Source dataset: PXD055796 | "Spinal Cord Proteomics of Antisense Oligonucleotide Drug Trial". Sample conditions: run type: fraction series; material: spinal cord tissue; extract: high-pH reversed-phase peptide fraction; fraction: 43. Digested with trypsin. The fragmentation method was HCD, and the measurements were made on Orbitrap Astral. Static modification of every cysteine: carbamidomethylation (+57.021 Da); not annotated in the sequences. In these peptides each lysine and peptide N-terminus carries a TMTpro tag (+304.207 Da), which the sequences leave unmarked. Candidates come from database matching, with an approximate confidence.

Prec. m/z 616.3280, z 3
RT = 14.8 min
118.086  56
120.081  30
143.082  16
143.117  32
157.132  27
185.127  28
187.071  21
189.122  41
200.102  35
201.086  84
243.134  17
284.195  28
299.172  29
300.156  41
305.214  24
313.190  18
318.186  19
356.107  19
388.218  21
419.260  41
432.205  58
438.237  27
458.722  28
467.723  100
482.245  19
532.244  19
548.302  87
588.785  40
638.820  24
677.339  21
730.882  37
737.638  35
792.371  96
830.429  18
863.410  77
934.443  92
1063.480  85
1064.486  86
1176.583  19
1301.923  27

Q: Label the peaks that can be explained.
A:
  118.086 y1
  143.082 int(AA)
  157.132 int(AL-CO)
  185.127 int(AL)
  187.071 int(DA)
  189.122 y2
  200.102 int(AQ)
  201.086 int(AE)
  243.134 int(EL)
  284.195 int(LVA)
  299.172 y3-H2O
  300.156 y3-NH3
  305.214 cleaved tag
  388.218 y4
  419.260 b1
  548.302 b2
  677.339 b3
  792.371 b4
  863.410 b5
  934.443 b6
  1063.480 b7
  1064.486 b7 isotope
  1176.583 b8

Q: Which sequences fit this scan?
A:
1. NEEDAAELVALAQAV	0.99

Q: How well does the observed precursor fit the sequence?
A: Error in ppm: -1.2 (calculated m/z 616.3288).

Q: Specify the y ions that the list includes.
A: y1, y2 and y4.